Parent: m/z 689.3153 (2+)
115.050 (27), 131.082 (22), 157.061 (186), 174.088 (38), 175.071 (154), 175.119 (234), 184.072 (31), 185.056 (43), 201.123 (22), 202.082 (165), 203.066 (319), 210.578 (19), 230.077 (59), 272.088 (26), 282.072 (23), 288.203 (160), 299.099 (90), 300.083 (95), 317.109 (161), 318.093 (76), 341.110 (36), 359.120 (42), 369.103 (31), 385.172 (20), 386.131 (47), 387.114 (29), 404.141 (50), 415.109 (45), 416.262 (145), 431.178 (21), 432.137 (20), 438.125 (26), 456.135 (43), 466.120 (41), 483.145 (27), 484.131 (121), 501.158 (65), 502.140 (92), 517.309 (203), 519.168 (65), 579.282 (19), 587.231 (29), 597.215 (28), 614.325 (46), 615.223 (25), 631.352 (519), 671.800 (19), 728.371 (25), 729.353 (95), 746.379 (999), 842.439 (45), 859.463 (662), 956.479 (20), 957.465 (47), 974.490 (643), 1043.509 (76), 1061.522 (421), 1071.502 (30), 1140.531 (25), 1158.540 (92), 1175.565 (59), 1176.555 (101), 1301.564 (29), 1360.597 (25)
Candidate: SDNSDLDNTQIR [99%]
PTMs: none
Monoisotopic mass: 1376.6168 Da
Backbone bonds with an ion: 10 of 11
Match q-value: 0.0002
From protein: Putative Surface associated S-layer protein (NCAV_0187, A0A2K5AP30)
Observed mass: 1376.616 Da
Stretches of unproven order: S1-D2
Fragment ions: 175.12 [y1]; 288.20 [y2]; 416.26 [y3]; 517.31 [y4]; 631.35 [y5]; 746.38 [y6]; 859.46 [y7]; 974.49 [y8]; 1061.52 [y9]; 1175.57 [y10]; 203.07 [b2]; 317.11 [b3]; 404.14 [b4]; 519.17 [b5]; 614.33 [y5-NH3]; 728.37 [y6-H2O]; 729.35 [y6-NH3]; 842.44 [y7-NH3]; 956.48 [y8-H2O]; 957.47 [y8-NH3]; 1043.51 [y9-H2O]; 1158.54 [y10-NH3]; 579.28 [y10-H2O(2+)]; 185.06 [b2-H2O]; 299.10 [b3-H2O]; 300.08 [b3-NH3]; 386.13 [b4-H2O]; 387.11 [b4-NH3]; 501.16 [b5-H2O]; 502.14 [b5-NH3]; 615.22 [b6-NH3]; 175.07 [a2]; 174.09 [NS-CO internal]; 184.07 [NS-H2O internal]; 202.08 [NS internal]; 230.08 [DN internal]; 431.18 [SDLD internal]; 432.14 [DNSD internal]

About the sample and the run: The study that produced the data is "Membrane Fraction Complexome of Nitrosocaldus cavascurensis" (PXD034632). Origin (species): Candidatus Nitrosocaldus cavascurensis. The sample: material: cell membrane fraction; medium: freshwater medium with 1 mM ammonium chloride and 1 mM pyruvate; setting: bioreactor batch culture at 68 °C, pH 7.0; extract: n-dodecyl-beta-D-maltoside solubilized membrane proteins, blue-native PAGE gel bands. The protease used was trypsin. These spectra were measured on Q Exactive HF. Peaks come from MaxQuant's processed lists, in which most multiply charged fragments are given as 1+.